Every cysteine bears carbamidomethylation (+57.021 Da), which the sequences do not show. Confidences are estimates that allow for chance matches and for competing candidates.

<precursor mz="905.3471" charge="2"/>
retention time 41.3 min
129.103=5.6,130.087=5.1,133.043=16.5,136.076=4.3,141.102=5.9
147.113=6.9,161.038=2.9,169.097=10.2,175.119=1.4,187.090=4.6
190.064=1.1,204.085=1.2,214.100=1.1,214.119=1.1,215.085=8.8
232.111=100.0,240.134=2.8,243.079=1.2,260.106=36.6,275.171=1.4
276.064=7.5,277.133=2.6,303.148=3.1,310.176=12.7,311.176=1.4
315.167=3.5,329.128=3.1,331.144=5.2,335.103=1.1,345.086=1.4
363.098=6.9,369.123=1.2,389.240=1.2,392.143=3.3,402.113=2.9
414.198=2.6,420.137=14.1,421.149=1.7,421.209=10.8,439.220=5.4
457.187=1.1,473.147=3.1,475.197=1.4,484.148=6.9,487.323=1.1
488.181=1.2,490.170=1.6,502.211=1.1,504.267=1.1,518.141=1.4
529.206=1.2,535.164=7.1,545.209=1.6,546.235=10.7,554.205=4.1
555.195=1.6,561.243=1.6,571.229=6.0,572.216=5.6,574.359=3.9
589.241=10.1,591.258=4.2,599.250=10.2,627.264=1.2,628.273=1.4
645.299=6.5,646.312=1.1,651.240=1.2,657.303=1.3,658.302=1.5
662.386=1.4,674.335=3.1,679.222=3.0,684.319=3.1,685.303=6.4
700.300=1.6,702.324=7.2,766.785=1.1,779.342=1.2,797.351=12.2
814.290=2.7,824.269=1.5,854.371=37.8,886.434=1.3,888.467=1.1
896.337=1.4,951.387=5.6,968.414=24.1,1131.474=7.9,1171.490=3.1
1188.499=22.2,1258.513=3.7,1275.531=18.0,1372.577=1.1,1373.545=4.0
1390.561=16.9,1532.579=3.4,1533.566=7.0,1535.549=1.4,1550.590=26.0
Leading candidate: CVCDSGYNGPTCEYK
ID confidence: 0.99
Mods: only the fixed ones; Elemental formula: C73H108N20O28S3; Mass error: -0.4 ppm; Backbone bonds with an ion: 13 of 14; From protein: Neurogenic locus notch homolog protein (GL50803_0016322, A8BIQ0); Residues: 237-251
Matched peaks: 147.113 is y1, 310.176 is y2, 439.220 is y3, 599.250 is y4, 700.300 is y5, 797.351 is y6, 854.371 is y7, 968.414 is y8, 1131.474 is y9, 1188.499 is y10, 1275.531 is y11, 1390.561 is y12, 1550.590 is y13, 260.106 is b2, 420.137 is b3, 535.164 is b4, 679.222 is b6, 129.103 is y1-H2O, 130.087 is y1-NH3, 421.209 is y3-H2O, 779.342 is y6-H2O, 951.387 is y8-NH3, 1258.513 is y11-NH3, 1373.545 is y12-NH3, 1532.579 is y13-H2O, 1533.566 is y13-NH3, 824.269 is b7-H2O, 133.043 is a1, 232.111 is a2, 392.143 is a3, 896.337 is p-H2O++, 276.064 is int. CD, 345.086 is int. CDS-H2O, 363.098 is int. CDS, 488.181 is int. PTCE, 651.240 is int. PTCEY, 136.076 is imm Y

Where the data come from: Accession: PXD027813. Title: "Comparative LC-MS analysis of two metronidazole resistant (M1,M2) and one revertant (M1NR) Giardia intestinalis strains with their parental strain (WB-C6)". Biological source: Giardia lamblia ATCC 50803. Sample conditions: material: trophozoite cells; medium: TYI-S-33; strain: WB-C6; genotype: parental, metronidazole sensitive. Enzyme used for proteolysis: trypsin. Which instrument and fragmentation? Q Exactive Plus and HCD.